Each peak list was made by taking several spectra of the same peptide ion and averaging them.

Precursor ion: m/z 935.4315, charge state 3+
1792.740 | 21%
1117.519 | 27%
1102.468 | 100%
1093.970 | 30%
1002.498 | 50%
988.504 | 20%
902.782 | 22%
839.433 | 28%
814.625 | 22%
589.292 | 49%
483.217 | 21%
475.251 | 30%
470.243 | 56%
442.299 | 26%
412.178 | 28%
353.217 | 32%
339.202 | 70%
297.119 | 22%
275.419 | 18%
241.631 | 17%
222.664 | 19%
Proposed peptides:
#1 LGISVMPANEAGC(cam)C(cam)GAVDYHLNAQEK [90%]
PTMs: carbamidomethylation on C13 and carbamidomethylation on C14
Source protein: Glycolate oxidase iron-sulfur subunit (glcF, P52074)
Order not fixed by the main ion series: L1-M6, P7-E10, A11-V17, H20-L21, A23-K26
Assigned peaks: 475.251 -> y4, 589.292 -> y5 +N, 839.433 -> y7 +HL, 1002.498 -> y8 +Y, 1117.519 -> y9 +D, 1792.740 -> y16, 1102.468 -> y20(2+), 1093.970 -> y20-17(2+), 353.217 -> b4-18, 412.178 -> internal PANE, 483.217 -> internal PANEA

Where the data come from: Sample species: Escherichia coli. Tandem mass spectra were obtained by HCD.